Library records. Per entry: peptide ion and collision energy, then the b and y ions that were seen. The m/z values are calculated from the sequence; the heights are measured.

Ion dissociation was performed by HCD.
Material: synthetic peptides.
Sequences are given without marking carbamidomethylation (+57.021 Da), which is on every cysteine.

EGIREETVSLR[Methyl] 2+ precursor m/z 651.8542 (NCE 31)
189.135   3899 y_1
302.219   200 y_2
389.251   700 y_3
456.257   500 b_4
488.319   300 y_4
587.333   9999 y_10++
589.367   1500 y_5
714.342   300 b_6
718.409   1200 y_6
815.389   300 b_7
847.452   2199 y_7
914.458   900 b_8
1001.490   1200 b_9
1114.574   2300 b_10

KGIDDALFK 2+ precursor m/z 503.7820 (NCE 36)
147.113   8483 y_1
186.124   909 b_2
294.181   9999 y_2
299.208   1060 b_3
407.265   1969 y_3
414.235   1514 b_4
478.302   2727 y_4
529.262   1969 b_5
593.329   1817 y_5
600.299   4545 b_6
708.356   3029 y_6
713.383   5454 b_7
821.440   1514 y_7
860.451   1060 b_8
878.462   9089 y_8

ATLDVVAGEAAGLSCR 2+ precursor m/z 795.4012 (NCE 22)
173.092   400 b_2
175.119   1100 y_1
335.150   1000 y_2
401.203   1300 b_4
422.182   3401 y_3
500.271   3999 b_5
535.266   700 y_4
592.287   5200 y_5
599.340   3100 b_6
663.324   3200 y_6
670.377   2600 b_7
727.398   600 b_8
734.361   2800 y_7
856.441   1600 b_9
863.404   1899 y_8
920.425   8900 y_9
927.478   1400 b_10
991.463   9999 y_10
998.515   1100 b_11
1090.531   6298 y_11
1168.621   1100 b_13
1304.626   900 y_13

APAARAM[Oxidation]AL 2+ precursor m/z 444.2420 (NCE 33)
132.102   1400 y_1
169.097   3401 b_2
203.139   900 y_2
240.134   600 b_3
311.171   800 b_4
343.176   2500 b_7++
350.174   200 y_3
378.695   100 b_8++
408.723   6601 y_8++
467.272   400 b_5
538.310   100 b_6
577.313   500 y_5
648.350   3701 y_6
685.345   1600 b_7
719.387   9999 y_7
756.382   400 b_8
816.440   1600 y_8

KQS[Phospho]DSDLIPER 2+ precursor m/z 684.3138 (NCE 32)
175.119   3300 y_1
257.161   2300 b_2
401.214   9999 y_3
514.298   1899 y_4
539.186   500 b_4
627.382   3899 y_5
742.409   1000 y_6
829.441   3200 y_7
854.329   600 b_7
944.468   3000 y_8
967.413   1100 b_8
1111.467   1000 y_9

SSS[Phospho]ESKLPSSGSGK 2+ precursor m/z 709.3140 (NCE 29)
147.113   600 y_1
204.134   500 y_2
348.188   500 y_4
435.220   600 y_5
474.261   800 y_10++
522.252   500 y_6
538.783   3100 y_11++
558.144   400 b_5
619.305   9999 y_7
622.282   1200 y_12++
686.239   1300 b_6
732.389   3798 y_8
799.323   2099 b_7
860.484   1000 y_9
947.516   1600 y_10
1076.558   2500 y_11